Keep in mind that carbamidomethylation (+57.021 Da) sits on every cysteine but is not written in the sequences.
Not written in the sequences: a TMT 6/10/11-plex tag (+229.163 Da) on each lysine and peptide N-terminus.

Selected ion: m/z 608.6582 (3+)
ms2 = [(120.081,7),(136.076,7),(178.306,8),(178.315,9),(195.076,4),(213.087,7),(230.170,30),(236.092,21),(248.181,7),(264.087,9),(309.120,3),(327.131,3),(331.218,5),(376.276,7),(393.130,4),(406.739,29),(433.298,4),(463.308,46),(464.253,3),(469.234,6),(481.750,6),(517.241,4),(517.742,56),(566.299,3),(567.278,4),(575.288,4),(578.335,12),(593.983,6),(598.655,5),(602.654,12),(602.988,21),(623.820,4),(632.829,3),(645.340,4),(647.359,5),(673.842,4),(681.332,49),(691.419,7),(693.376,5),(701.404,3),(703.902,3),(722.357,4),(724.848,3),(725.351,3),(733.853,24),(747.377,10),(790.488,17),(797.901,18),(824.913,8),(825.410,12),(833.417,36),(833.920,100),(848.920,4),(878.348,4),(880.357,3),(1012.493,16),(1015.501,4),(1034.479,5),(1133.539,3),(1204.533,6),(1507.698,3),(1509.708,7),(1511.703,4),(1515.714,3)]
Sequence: TFSQFGDVIDSK with a sodium ion in place of a proton (+21.982 Da); the site is not settled
How sure: probable
Other possibilities: nothing close
Peak annotations: y1 = 376.276 | y2 = 463.308 | y3 = 578.335 | y4 = 691.419 | y5 = 790.488 | y6++ = 464.253 | y8++ = 566.299 | y10++ = 673.842 | y11++ = 747.377 | b1 = 331.218 | b4 = 693.376 | b7 = 1034.479 | b8 = 1133.539 | p-H2O+++ = 602.654 | p-NH3+++ = 602.988 | imm. F = 120.081 | tag ion = 230.170

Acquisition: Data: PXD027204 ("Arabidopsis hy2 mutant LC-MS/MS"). The sample was obtained from Arabidopsis thaliana. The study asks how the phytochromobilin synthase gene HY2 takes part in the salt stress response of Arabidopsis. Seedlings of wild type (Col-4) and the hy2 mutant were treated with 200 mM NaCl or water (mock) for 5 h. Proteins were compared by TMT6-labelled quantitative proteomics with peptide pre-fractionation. Sample details: strain: Col-4; material: seedlings; genotype: wild type; medium: half-strength Murashige and Skoog, 1% sucrose, agar; fraction: 5. The digesting enzyme was trypsin. Fragment spectra were generated by HCD and measured on Orbitrap Fusion Lumos.